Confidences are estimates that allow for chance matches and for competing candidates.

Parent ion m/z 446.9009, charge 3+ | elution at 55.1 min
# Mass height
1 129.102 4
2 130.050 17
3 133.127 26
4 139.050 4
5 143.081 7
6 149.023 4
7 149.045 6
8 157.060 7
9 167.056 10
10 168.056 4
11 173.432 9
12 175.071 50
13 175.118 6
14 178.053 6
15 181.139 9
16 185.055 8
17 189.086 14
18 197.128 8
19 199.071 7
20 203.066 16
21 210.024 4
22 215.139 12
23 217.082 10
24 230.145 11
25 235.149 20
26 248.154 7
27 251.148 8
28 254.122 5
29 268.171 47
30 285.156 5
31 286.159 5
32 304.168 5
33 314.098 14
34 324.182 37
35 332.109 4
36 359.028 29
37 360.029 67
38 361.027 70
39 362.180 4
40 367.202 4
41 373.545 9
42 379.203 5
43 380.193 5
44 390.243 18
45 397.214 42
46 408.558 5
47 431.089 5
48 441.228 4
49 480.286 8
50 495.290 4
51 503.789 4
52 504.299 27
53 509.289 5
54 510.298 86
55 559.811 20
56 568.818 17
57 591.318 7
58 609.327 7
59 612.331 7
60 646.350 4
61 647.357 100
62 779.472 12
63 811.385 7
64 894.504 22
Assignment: DSELDK(+4)HLESR(+6)
Est. probability: 0.99
Monoisotopic mass: 1337.6820 Da | Precursor error: -0.9 ppm | Bond coverage: 10 of 10 | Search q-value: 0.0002 | Protein match: Protein phosphatase 1B (PPM1B, O75688) | Observed mass: 1337.681 Da
Fragment ions: 181.139 [y1 +R(+6)] | 268.171 [y2 +S] | 397.214 [y3 +E] | 510.298 [y4 +L] | 647.357 [y5 +H] | 324.182 [y5++] | 779.472 [y6 +K(+4)] | 390.243 [y6++] | 894.504 [y7 +D] | 504.299 [y8++ +L] | 568.818 [y9++ +E] | 612.331 [y10++ +S] | 408.558 [y10+++] | 203.066 [b2 +DS] | 332.109 [b3 +E] | 251.148 [y2-NH3] | 379.203 [y3-H2O] | 495.290 [y8-H2O++] | 559.811 [y9-H2O++] | 185.055 [b2-H2O] | 314.098 [b3-H2O] | 811.385 [b7-H2O] | 175.071 [a2] | 441.228 [parent-NH3+++] | 189.086 [int(SE-CO)] | 199.071 [int(SE-H2O)] | 217.082 [int(SE)] | 248.154 [int(DK(+4))] | 362.180 [int(HLE-H2O)] | 380.193 [int(HLE)]

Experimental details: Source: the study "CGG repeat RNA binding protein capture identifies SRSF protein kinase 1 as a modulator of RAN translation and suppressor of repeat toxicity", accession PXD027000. organism=Homo sapiens. The sample: strain: HEK293T; material: cells; extract: FLAG pull-down of PP7-tagged RNA. Peptides were produced with trypsin as the protease. The spectra come from Orbitrap Fusion, and fragmentation was by HCD.